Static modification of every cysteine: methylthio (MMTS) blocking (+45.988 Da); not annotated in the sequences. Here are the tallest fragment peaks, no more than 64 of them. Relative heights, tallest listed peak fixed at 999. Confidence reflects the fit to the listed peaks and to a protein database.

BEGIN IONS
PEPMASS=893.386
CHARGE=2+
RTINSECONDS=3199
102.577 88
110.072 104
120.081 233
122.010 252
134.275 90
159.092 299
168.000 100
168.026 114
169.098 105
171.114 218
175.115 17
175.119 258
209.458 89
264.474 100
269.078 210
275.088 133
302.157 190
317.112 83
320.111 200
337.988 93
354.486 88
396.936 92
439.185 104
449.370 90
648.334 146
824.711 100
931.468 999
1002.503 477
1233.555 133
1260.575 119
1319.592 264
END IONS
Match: LGCFSDDAPWSGTLDR
Reliability: fairly confident
Theoretical neutral mass: 1784.7498 Da
Intensity explained: 57%
Neutral mass: 1784.757 Da
Order not shown by the fragments: L1-G2, S5-D7, P9-W10, S11-D15
Assigned peaks:
120.081,F immonium
159.092,W immonium
169.098,AP internal
171.114,b2
175.119,y1
320.111,b3
648.334,y6
931.468,y8
1002.503,y9
1319.592,y12

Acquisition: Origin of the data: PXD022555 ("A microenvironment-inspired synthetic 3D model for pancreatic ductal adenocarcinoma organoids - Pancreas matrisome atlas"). This sample is of Mus musculus origin. ECM proteins solubilised in urea/SDS, reduced (TCEP), alkylated (MMTS), deglycosylated (PNGaseF), S-Trap trypsin digestion, C18 desalting; nano-LC C18 70 min gradient, Q Exactive HF-X data-dependent MS2, label-free quantification, repeated injections. Recorded for this sample: strain: C57BL/6; material: pancreas; health: normal; extract: extracellular matrix proteins. Proteolytic enzyme: trypsin. Recorded on Q Exactive HF-X.